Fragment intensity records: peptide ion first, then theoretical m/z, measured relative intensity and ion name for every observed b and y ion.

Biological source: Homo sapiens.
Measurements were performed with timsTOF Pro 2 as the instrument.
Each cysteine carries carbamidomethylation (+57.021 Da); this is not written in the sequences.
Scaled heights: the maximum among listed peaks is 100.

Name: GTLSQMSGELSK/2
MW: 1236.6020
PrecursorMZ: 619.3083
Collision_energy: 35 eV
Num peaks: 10
234.145 52 y2+
487.251 69 b5+
533.293 53 y5+
618.292 45 b6+
620.325 73 y6+
705.324 9 b7+
751.365 69 y7+
879.424 100 y8+
966.456 22 y9+
1079.540 56 y10+

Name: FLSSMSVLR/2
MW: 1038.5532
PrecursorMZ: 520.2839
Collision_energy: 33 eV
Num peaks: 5
474.303 39 y4+
605.344 80 y5+
692.376 44 y6+
779.408 100 y7+
892.492 32 y8+

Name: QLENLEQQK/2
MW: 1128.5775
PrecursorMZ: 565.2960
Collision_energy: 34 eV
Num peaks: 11
275.171 100 y2+
371.193 41 b3+
403.230 19 y3+
485.235 72 b4+
532.273 37 y4+
645.357 89 y5+
727.362 5 b6+
759.400 24 y6+
855.421 30 b7+
888.442 40 y7+
1001.526 27 y8+

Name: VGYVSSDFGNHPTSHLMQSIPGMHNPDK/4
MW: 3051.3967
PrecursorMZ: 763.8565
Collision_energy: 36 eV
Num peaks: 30
320.160 38 b3+
359.193 46 y3+
448.208 46 y8++
473.235 41 y4+
504.750 30 y9++
506.261 36 b5+
610.294 30 y5+
708.320 18 b7+
734.358 24 y13++
741.335 31 y6+
793.355 6 b15++
798.356 4 y7+
855.388 38 b8+
895.409 100 y8+
912.410 44 b9+
915.417 30 b17++
945.453 26 y17++
979.447 35 b18++
1008.493 16 y9+
1013.983 31 y18++
1022.963 31 b19++
1071.004 42 y19++
1079.505 11 b20++
1095.525 28 y10+
1099.515 57 y20++
1223.584 25 y11+
1274.079 23 y23++
1317.595 24 y24++
1354.624 14 y12+
1604.767 11 y14+

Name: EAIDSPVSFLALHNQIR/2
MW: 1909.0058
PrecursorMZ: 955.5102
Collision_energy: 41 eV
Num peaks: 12
314.171 70 b3+
429.198 49 b4+
530.305 33 y4+
613.283 25 b6+
667.363 38 y5+
712.351 52 b7+
780.448 64 y6+
851.485 42 y7+
946.452 60 b9+
964.569 98 y8+
1130.573 100 b11+
1394.790 29 y12+

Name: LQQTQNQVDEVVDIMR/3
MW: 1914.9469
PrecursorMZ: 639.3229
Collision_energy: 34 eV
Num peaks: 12
419.243 51 y3+
471.256 79 b4+
534.270 55 y4+
599.315 56 b5+
633.339 100 y5+
713.358 58 b6+
732.407 61 y6+
841.416 81 b7+
861.450 83 y7+
976.477 71 y8+
1075.545 59 y9+
1184.554 39 b10+

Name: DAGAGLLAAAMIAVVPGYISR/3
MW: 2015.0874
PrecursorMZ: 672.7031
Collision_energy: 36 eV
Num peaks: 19
244.093 48 b3+
346.690 49 y6++
396.224 33 y7++
485.235 50 b6+
538.298 31 y4+
595.320 23 y5+
598.320 17 b7+
669.357 22 b8+
674.376 27 y13++
692.373 100 y6+
740.394 23 b9+
791.441 18 y7+
811.431 21 b10+
890.509 21 y8+
942.471 25 b11+
961.547 17 y9+
1074.631 17 y10+
1276.708 20 y12+
1347.745 4 y13+

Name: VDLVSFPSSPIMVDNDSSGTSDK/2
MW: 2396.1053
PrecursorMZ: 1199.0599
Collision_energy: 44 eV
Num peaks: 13
328.187 68 b3+
427.255 51 b4+
450.219 100 y4+
507.241 69 y5+
661.356 80 b6+
681.305 70 y7+
758.408 31 b7+
910.375 68 y9+
932.472 74 b9+
1025.402 62 y10+
1124.470 63 y11+
1255.511 36 y12+
1465.647 48 y14+

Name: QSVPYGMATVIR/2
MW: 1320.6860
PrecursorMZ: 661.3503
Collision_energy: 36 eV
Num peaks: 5
488.319 43 y4+
559.356 84 y5+
747.418 100 y7+
910.482 85 y8+
1007.534 57 y9+

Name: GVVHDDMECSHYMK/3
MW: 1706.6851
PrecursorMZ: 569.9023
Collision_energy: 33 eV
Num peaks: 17
256.166 32 b3+
278.153 31 y2+
393.224 36 b4+
441.217 43 y3+
508.251 32 b5+
522.200 57 b9++
543.214 48 y8++
578.276 35 y4+
623.278 100 b6+
665.308 35 y5+
726.771 77 y11++
754.319 30 b7+
825.338 41 y6+
883.361 27 b8+
954.381 46 y7+
1200.448 26 y9+
1315.475 48 y10+